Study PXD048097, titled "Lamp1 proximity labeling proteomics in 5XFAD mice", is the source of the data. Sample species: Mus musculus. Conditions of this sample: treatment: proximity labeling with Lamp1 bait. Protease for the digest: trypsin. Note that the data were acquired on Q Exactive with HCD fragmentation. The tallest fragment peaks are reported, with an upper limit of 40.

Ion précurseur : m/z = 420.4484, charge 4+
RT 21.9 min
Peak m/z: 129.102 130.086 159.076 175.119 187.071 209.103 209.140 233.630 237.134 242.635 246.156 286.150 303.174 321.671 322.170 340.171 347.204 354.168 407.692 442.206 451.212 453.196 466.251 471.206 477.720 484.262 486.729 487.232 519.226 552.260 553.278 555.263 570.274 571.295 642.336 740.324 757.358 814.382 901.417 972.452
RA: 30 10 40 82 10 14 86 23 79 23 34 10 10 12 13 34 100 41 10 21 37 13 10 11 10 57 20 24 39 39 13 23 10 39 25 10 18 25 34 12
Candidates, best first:
* HVM(ox)SVHASGDASHTAR (confidence 99%)
PTMs: oxidation on M3 | Theoretical neutral mass: 1677.7642 Da | Error: +0.2 ppm | Intensity explained: 92% | Bond coverage: 13 of 15 | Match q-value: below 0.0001 | From protein: Band 4.1-like protein 3 (Epb41l3, Q9WV92) | Residues: 701-716 | Taxon: Mus musculus | Neutral mass: 1677.764 Da | Residues whose order the peaks leave open: H1-V2, M3-S4
Assignments: y1+ 175.119 | y2+ 246.156 | y3+ 347.204 | y4+ 484.262 | y4++ 242.635 | y5+ 571.295 | y5++ 286.150 | y6+ 642.336 | y6++ 321.671 | y7+ 757.358 | y8+ 814.382 | y8++ 407.692 | y9+ 901.417 | y9++ 451.212 | y10+ 972.452 | y10++ 486.729 | y11++ 555.263 | b2+ 237.134 | b4+ 471.206 | b5+ 570.274 | b6++ 354.168 | b10++ 519.226 | y4-H2O+ 466.251 | y4-H2O++ 233.630 | y5-H2O+ 553.278 | y7-NH3+ 740.324 | y9-H2O++ 442.206 | y10-H2O++ 477.720 | b4-H2O+ 453.196 | b5-H2O+ 552.260 | a2+ 209.140 | internal AS 159.076 | internal DA 187.071 | internal HA 209.103 | y10++ M+1 487.232